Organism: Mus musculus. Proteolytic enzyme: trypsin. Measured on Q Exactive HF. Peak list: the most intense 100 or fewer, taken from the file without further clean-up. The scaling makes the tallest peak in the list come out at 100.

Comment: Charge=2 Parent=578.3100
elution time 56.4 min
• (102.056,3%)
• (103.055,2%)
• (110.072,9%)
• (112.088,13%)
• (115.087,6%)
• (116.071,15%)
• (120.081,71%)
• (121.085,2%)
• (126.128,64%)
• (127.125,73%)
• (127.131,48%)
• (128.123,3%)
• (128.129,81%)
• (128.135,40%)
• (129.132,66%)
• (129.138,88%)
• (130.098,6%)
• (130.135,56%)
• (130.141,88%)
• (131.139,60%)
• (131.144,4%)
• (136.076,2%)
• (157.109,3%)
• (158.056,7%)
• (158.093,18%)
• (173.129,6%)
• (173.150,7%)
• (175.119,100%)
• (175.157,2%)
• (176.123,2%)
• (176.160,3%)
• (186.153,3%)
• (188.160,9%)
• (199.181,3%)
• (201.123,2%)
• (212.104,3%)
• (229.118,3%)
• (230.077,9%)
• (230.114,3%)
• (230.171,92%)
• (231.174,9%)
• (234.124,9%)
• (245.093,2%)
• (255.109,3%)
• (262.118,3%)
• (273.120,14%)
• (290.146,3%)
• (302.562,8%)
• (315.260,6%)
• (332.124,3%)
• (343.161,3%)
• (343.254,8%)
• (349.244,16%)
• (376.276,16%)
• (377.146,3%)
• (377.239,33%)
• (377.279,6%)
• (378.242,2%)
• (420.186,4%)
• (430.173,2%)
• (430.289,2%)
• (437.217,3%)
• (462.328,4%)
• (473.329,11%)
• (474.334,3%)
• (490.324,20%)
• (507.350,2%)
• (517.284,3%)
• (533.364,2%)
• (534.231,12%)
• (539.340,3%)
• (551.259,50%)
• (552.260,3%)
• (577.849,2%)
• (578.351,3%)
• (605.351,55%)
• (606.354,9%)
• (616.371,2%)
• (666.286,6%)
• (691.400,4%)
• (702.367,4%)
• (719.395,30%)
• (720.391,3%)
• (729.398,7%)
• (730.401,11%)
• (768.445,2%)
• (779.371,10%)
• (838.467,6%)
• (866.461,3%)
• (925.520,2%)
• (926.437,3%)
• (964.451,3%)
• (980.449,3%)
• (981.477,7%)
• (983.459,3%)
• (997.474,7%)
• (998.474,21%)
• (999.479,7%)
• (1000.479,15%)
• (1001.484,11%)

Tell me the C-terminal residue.
Arginine, i.e. R.

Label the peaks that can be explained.
175.119 is y1 | 290.146 is y2 | 437.217 is y3 | 551.259 is y4 | 666.286 is y5 | 779.371 is y6 | 377.239 is b1 | 490.324 is b2 | 605.351 is b3 | 719.395 is b4 | 866.461 is b5 | 157.109 is y1-H2O | 158.093 is y1-NH3 | 273.120 is y2-NH3 | 420.186 is y3-NH3 | 534.231 is y4-NH3 | 702.367 is b4-NH3 | 349.244 is a1 | 462.328 is a2 | 691.400 is a4 | 838.467 is a5 | 201.123 is internal LN(deam)-CO | 229.118 is internal LN(deam) | 230.077 is internal N(deam)N | 234.124 is internal NF-CO | 262.118 is internal NF | 343.161 is internal LN(deam)N | 377.146 is internal N(deam)NF | 112.088 is imm. R-NH3 | 120.081 is imm. F | 230.171 is tag ion | 126.128 is reporter ion | 127.125 is reporter ion | 127.131 is reporter ion | 128.123 is reporter ion | 128.129 is reporter ion | 128.135 is reporter ion | 129.132 is reporter ion | 129.138 is reporter ion | 130.135 is reporter ion | 130.141 is reporter ion | 131.139 is reporter ion | 131.144 is reporter ion | 121.085 is imm. F+i | 176.123 is y1+i | 231.174 is tag ion+i | 378.242 is b1+i | 552.260 is y4+i | 606.354 is b3+i

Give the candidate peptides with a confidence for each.
* (tmt)-FLN(deam)NFDR (confidence 0.90)

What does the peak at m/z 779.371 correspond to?
m/z 779.371 = y6; the last 6 residues (LNNFDR), charge 1+.

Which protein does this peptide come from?
1,4-alpha-glucan-branching enzyme (Gbe1, Q9D6Y9), residues 579 to 585; number of other genes with the same peptide: 1.

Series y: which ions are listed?
y1, y2, y3, y4, y5 and y6.

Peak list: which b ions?
b1, b2, b3, b4 and b5.